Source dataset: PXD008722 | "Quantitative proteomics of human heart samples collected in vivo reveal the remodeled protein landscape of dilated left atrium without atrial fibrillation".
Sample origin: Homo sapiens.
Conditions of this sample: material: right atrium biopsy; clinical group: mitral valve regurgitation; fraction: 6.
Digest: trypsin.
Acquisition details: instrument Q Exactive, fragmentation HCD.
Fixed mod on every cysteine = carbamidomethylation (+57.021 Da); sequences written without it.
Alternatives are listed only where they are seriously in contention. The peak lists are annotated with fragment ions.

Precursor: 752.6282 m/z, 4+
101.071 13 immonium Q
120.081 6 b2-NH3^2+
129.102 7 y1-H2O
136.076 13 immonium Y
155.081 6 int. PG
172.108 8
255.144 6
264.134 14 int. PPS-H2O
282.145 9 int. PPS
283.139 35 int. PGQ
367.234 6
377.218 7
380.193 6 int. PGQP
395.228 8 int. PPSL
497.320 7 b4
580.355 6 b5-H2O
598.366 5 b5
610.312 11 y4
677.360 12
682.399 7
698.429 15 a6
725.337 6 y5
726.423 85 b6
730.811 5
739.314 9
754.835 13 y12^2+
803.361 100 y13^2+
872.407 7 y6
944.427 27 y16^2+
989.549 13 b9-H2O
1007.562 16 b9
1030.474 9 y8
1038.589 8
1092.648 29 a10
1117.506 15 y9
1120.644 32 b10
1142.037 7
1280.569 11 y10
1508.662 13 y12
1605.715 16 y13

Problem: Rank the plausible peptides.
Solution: VRLQTQPPSLPGQPPMYSGTFDCFRK [99%]

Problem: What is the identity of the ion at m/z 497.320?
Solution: m/z 497.320 is identified as b4, representing the first 4 residues (VRLQ), charge 1+.

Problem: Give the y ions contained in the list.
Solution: y4, y5, y6, y8, y9, y10, y12, y13 and y16.